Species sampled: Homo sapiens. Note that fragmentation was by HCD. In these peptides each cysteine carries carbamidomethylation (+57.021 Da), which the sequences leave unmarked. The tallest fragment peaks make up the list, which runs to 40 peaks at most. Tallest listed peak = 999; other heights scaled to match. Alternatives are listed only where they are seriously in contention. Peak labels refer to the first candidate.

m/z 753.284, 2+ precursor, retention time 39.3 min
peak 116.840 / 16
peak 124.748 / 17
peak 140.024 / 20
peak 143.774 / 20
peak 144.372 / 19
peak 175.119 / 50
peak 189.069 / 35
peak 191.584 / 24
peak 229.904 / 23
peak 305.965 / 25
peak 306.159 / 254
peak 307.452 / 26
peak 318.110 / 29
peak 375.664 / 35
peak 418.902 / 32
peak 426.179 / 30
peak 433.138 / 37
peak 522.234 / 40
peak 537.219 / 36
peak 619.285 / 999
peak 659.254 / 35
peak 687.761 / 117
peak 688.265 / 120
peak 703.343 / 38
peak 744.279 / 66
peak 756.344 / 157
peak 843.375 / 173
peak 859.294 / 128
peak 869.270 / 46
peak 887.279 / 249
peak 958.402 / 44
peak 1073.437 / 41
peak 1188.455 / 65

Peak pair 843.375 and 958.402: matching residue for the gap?
The gap is 115.027, which matches aspartate (D), residue mass 115.027.

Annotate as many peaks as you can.
619.29 (y5+), 306.16 (y2+), 887.28 (b8+), 843.38 (y7+), 756.34 (y6+), 688.27 (y12++ 13C), 687.76 (y12++), 744.28 (precursor-H2O++), 1188.46 (y10+), 175.12 (y1+), 869.27 (b8-H2O+), 958.40 (y8+), 1073.44 (y9+), 522.23 (y4+), 433.14 (b4+), 537.22 (y9++), 659.25 (y11++), 189.07 (b2+), 318.11 (b3+)

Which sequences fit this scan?
MGEDDDSHPSEMR (very high)

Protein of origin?
PITH domain-containing protein 1 (PITHD1, Q9GZP4), residues 94 to 106.

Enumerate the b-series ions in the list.
b2, b3, b4 and b8.

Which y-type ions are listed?
y1, y2, y4, y5, y6, y7, y8, y9, y10, y11 and y12.

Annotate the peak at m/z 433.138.
What appears at m/z 433.138 is b4+, namely the first 4 residues (MGED), charge 1+.